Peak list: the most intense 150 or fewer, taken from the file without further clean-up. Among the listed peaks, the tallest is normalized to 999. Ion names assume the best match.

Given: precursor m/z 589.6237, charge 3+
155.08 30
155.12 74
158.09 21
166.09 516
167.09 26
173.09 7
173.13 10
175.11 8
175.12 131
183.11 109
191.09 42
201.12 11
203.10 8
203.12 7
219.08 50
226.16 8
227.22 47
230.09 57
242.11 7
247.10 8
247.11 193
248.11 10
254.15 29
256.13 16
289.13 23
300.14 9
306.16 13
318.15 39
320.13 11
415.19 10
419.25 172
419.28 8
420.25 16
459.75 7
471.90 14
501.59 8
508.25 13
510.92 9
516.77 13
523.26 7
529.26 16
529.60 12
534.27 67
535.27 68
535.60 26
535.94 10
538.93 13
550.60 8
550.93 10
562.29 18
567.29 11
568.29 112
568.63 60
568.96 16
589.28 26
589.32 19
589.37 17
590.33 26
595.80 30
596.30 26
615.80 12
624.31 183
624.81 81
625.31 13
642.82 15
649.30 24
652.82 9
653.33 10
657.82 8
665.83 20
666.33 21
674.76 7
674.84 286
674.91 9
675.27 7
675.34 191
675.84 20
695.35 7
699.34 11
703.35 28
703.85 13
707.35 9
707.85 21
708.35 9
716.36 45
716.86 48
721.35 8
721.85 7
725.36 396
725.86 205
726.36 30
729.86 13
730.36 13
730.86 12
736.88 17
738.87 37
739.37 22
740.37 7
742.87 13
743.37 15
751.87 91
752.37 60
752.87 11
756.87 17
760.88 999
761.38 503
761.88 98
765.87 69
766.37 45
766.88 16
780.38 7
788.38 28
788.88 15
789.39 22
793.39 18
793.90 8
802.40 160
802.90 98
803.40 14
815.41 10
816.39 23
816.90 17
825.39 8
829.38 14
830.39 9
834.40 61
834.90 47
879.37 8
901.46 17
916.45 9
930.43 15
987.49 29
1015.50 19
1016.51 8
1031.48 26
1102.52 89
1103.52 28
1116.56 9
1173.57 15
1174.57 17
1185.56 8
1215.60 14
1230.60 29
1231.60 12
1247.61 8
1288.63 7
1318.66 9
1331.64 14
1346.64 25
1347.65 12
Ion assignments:
- y1+, 175.12
- y2+, 306.16
- y3+, 419.25
- y4+, 534.27
- y5+, 649.30
- y7++, 459.75
- y8++, 516.77
- y9++, 567.29
- y10++, 595.80
- y11+, 1247.61
- y11++, 624.31
- y12++, 674.84
- y13++, 725.36
- y14++, 760.88
- y15++, 834.40
- b2+, 247.11
- b3+, 318.15
- y1-NH3+, 158.09
- y2-NH3+, 289.13
- y6-NH3+, 788.38
- y7-NH3+, 901.46
- y8-NH3+, 1015.50
- y8-NH3++, 508.25
- y9-NH3+, 1116.56
- y10-NH3+, 1173.57
- y11-NH3+, 1230.60
- y11-NH3++, 615.80
- y12-NH3+, 1331.64
- y12-H2O++, 665.83
- y12-NH3++, 666.33
- y13-H2O++, 716.36
- y13-NH3++, 716.86
- y14-H2O++, 751.87
- y15-CH4SO++, 802.40
- y15-H2O++, 825.39
- b2-CH4SO+, 183.11
- b3-CH4SO+, 254.15
- b3-H2O+, 300.14
- parent-CH4SO+++, 568.29
- int. AT-H2O, 155.08
- int. AT, 173.09
- int. TT-CO, 175.11
- int. M[Oxidation]A-CO, 191.09
- int. TT, 203.10
- int. M[Oxidation]A, 219.08
- int. M[Oxidation]AT, 320.13
- b2+ isotope, 248.11
- y3+ isotope, 420.25
- parent-CH4SO+++ isotope, 568.63
- parent-CH4SO+++ 2nd isotope, 568.96
- y10++ isotope, 596.30
- y11++ isotope, 624.81
- y11++ 2nd isotope, 625.31
- y12++ isotope, 675.34
- y12++ 2nd isotope, 675.84
- y13++ isotope, 725.86
- y13++ 2nd isotope, 726.36
- y14-H2O++ isotope, 752.37
- y14-H2O++ 2nd isotope, 752.87
- y14++ isotope, 761.38
- y14++ 2nd isotope, 761.88
- y15-CH4SO++ isotope, 802.90
- y15-CH4SO++ 2nd isotope, 803.40
- y15++ isotope, 834.90
- y8-NH3+ isotope, 1016.51
- y11-NH3+ isotope, 1231.60
Putative IDs:
  VM[Oxidation]ATTGGTNLRDDIMR: 0.99
Formula: C70H123N23O26S2; Backbone bonds with an ion: 14 of 15; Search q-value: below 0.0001; Precursor neutral mass: 1765.849 Da; Stretches of unproven order: L10-R11

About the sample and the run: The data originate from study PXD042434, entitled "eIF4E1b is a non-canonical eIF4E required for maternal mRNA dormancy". The sample derives from Danio rerio. Proteins were digested with trypsin. Fragmented using HCD.